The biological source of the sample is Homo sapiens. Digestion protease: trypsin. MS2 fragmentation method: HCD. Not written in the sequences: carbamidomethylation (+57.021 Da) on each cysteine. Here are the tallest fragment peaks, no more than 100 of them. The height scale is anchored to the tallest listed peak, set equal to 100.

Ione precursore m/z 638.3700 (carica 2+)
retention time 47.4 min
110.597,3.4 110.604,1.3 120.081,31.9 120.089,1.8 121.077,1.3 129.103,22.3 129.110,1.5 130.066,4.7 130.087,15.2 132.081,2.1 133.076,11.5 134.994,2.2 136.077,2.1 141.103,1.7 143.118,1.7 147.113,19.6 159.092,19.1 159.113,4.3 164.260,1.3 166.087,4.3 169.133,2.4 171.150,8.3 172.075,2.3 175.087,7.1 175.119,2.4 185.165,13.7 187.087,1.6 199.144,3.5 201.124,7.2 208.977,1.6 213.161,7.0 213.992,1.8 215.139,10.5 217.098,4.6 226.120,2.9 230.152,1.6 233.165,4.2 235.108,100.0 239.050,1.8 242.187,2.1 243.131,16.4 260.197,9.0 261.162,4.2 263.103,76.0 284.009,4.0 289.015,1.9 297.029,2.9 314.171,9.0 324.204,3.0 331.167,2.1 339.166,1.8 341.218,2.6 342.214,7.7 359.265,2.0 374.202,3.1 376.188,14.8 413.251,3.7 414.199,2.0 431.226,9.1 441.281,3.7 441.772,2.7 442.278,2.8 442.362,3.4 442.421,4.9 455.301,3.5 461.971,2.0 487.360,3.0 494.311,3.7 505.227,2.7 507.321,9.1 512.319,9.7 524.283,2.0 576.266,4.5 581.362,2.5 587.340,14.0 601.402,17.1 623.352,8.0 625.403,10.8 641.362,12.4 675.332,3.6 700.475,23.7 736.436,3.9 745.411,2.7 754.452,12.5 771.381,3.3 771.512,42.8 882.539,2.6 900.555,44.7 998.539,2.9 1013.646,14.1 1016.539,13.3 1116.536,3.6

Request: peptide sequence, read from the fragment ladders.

The precursor ion (m/z 638.3700, charge 2+) has a neutral mass of 1274.725 Da.

y ladder, read from the C-terminal end, beginning with water plus a proton (19.018):
y1 147.113: +128.095 = K
y2 260.197: +113.084 = L/I
y3 359.265: +99.068 = V
y4 487.360: +128.095 = K
y5 601.402: +114.042 = N
y6 700.475: +99.073 = V
y7 771.512: +71.037 = A
y8 900.555: +129.043 = E
y9 1013.646: +113.091 = L/I
Whole peptide (MH+) minus the last y ion: 262.09 = possibly D + F, or M + M

b series read N-terminus first; origin at a proton (1.007):
b2 263.103: +262.096 = possibly D + F, or M + M
b3 376.188: +113.085 = L/I
b4 505.227: +129.039 = E
b5 576.266: +71.039 = A
b6 675.332: +99.066 = V
b? 1016.539: +341.207 = a gap (residues unknown)
Delta (MH+ - H2O - last b): 241.18 = possibly K + L/I

Sequence with mass gaps: {262.096}LEAVNKVLK. Each L may be isoleucine.

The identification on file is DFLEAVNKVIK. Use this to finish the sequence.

DF accounts for the 262.096 gap (calc. 262.095).
The whole peptide comes to 1274.723 Da, against 1274.725 measured.

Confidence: very strong
Fragment ions:
mz,ion
147.113,y(1)
260.197,y(2)
359.265,y(3)
487.360,y(4)
601.402,y(5)
700.475,y(6)
771.512,y(7)
900.555,y(8)
1013.646,y(9)
507.321,y(9) 2+
263.103,b(2)
376.188,b(3)
505.227,b(4)
576.266,b(5)
675.332,b(6)
1016.539,b(9)
129.103,y(1)-H2O
130.087,y(1)-NH3
242.187,y(2)-H2O
882.539,y(8)-H2O
441.772,y(8)-H2O 2+
771.381,b(7)-H2O
998.539,b(9)-H2O
235.108,a(2)
185.165,int VI-CO
213.161,int VI
233.165,int FL-CO
261.162,int FL
314.171,int LEA
342.214,int VNK
413.251,int AVNK
414.199,int EAVN
441.281,int VNKV
455.301,int NKVI
120.081,imm F